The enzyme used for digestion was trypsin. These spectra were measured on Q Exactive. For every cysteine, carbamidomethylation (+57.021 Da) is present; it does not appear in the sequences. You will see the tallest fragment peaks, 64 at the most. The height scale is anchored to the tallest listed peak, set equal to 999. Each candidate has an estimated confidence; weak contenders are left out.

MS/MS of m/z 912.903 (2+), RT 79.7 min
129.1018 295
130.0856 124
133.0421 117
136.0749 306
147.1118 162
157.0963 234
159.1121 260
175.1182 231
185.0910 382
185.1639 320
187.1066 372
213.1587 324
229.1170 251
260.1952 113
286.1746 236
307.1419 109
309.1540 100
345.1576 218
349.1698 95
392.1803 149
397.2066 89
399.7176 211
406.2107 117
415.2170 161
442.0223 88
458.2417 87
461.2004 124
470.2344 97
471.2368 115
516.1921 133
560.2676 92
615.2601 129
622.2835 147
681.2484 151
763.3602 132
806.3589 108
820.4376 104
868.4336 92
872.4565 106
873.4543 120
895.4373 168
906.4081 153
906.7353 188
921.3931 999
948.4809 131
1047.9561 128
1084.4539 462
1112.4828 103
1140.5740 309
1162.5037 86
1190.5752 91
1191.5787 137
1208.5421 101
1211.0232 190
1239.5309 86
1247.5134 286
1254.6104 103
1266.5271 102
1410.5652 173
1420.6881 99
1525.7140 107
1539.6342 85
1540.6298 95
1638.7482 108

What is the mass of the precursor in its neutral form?
1823.791 Da. Working: subtract the proton mass 1.00728 from the m/z, then multiply by 2.

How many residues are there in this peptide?
15 residues.

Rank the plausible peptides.
SVVEYYYPSDSEVCK [very high, 99%]

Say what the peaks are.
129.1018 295 y1-H2O+
130.0856 124 y1-NH3+
133.0421 117 immonium C(cam)
136.0749 306 immonium Y
147.1118 162 y1+
157.0963 234 ?
159.1121 260 a2+
175.1182 231 ?
185.0910 382 ?
185.1639 320 ?
187.1066 372 b2+
213.1587 324 ?
229.1170 251 ?
260.1952 113 ?
286.1746 236 b3+
307.1419 109 y2+
309.1540 100 ?
345.1576 218 ?
349.1698 95 ?
392.1803 149 int. VEY
397.2066 89 b4-H2O+
399.7176 211 ?
406.2107 117 y3+
415.2170 161 b4+
442.0223 88 ?
458.2417 87 ?
461.2004 124 y8++
470.2344 97 ?
471.2368 115 ?
516.1921 133 int. PSDSE
560.2676 92 b5-H2O+
615.2601 129 y10-H2O++
622.2835 147 y5+
681.2484 151 ?
763.3602 132 ?
806.3589 108 ?
820.4376 104 ?
868.4336 92 ?
872.4565 106 ?
873.4543 120 ?
895.4373 168 ?
906.4081 153 ?
906.7353 188 ?
921.3931 999 y8+
948.4809 131 ?
1047.9561 128 ?
1084.4539 462 y9+
1112.4828 103 ?
1140.5740 309 ?
1162.5037 86 ?
1190.5752 91 ?
1191.5787 137 ?
1208.5421 101 ?
1211.0232 190 ?
1239.5309 86 ?
1247.5134 286 y10+
1254.6104 103 ?
1266.5271 102 ?
1410.5652 173 ?
1420.6881 99 ?
1525.7140 107 ?
1539.6342 85 y12+
1540.6298 95 y12+ isotope
1638.7482 108 ?

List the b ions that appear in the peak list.
b2, b3 and b4.

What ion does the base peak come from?
m/z 921.3931, ion y8+, the last 8 residues (PSDSEVCK), charge 1+.